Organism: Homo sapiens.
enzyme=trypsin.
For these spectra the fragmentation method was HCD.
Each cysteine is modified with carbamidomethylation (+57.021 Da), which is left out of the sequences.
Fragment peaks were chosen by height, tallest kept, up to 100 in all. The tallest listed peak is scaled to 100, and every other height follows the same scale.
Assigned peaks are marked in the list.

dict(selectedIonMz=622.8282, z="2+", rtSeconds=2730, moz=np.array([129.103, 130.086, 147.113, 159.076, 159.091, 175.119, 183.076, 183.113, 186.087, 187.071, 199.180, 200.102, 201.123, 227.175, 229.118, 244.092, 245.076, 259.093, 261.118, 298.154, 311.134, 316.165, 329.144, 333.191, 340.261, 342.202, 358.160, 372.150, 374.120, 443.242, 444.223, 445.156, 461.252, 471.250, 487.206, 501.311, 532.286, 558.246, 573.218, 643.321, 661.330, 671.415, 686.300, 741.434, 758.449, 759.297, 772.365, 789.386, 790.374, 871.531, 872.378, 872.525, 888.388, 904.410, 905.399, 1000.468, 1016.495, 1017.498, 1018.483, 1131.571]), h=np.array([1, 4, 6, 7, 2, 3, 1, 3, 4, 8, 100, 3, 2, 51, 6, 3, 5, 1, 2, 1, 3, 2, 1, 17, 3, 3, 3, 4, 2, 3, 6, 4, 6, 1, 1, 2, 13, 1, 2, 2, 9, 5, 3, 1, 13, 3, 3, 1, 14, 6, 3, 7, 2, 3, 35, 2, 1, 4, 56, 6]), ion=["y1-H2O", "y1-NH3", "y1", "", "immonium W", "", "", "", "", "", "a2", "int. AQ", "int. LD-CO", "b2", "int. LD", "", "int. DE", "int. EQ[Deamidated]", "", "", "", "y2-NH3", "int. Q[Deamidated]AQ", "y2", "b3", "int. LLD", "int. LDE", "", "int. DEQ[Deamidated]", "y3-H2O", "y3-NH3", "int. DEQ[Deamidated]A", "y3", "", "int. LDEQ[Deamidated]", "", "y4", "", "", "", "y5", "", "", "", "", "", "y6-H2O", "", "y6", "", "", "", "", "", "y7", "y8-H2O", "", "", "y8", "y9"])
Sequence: ILLDEQ[Deamidated]AQWK, firm
Formula: C57H89N13O18; Theoretical neutral mass: 1243.6449 Da; Matched intensity: 78%; Bond coverage: 9 of 9; From protein: Intercellular adhesion molecule 2 (ICAM2, P13598); Taxon: Homo sapiens; Observed mass: 1243.642 Da